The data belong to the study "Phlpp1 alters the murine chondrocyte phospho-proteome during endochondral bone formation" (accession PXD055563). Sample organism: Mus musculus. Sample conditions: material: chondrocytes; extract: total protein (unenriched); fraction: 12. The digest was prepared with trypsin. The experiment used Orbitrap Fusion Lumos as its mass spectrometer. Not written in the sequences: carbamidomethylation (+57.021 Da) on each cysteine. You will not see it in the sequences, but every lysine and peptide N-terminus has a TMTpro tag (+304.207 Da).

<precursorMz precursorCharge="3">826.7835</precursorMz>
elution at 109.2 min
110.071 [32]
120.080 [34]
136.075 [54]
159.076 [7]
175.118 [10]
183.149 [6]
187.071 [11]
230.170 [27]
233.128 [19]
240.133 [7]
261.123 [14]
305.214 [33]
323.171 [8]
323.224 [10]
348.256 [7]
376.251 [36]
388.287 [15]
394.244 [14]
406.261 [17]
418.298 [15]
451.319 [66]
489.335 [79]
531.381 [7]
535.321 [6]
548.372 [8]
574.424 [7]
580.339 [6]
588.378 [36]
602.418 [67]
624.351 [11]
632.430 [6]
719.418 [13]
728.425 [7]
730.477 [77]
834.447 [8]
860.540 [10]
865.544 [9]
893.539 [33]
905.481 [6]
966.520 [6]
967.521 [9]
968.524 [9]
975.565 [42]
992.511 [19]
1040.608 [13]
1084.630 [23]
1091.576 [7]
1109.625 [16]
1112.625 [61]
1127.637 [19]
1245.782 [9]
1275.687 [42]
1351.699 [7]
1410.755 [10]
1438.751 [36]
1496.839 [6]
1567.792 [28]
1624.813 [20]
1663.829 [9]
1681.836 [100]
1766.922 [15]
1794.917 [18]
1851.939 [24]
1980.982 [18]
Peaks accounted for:
* 451.319 = y1 +K
* 588.378 = y2 +H
* 719.418 = y3 +M
* 834.447 = y4 +D
* 905.481 = y5 +A
* 992.511 = y6 +S
* 1091.576 = y7 +V
* 1351.699 = y9 +PY
* 376.251 = b1 +A
* 489.335 = b2 +L
* 602.418 = b3 +I
* 730.477 = b4 +Q
* 893.539 = b5 +Y
* 1040.608 = b6 +F
* 1127.637 = b7 +S
* 1567.792 = y11-H2O
* 1109.625 = b7-H2O
* 348.256 = a1
* 574.424 = a3
* 865.544 = a5
* 159.076 = int. SA
* 187.071 = int. AD
* 233.128 = int. PY-CO
* 261.123 = int. PY
* 110.071 = H immonium
* 120.080 = F immonium
* 136.075 = Y immonium
* 305.214 = whole tag
Candidate peptides:
1) ALIQYFSPYVSADMHK - confident, 99%
PTMs: only the fixed ones | Elemental formula: C103[13C]14H178N22[15N]4O30S | Mass error: +0.5 ppm | Bonds covered: 14 of 15 | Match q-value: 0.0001 | Source protein: COP9 signalosome complex subunit 1 (Gps1, Q99LD4) | Protein positions: 353-368 | Organism: Mus musculus | Order not fixed by the main ion series: P8-Y9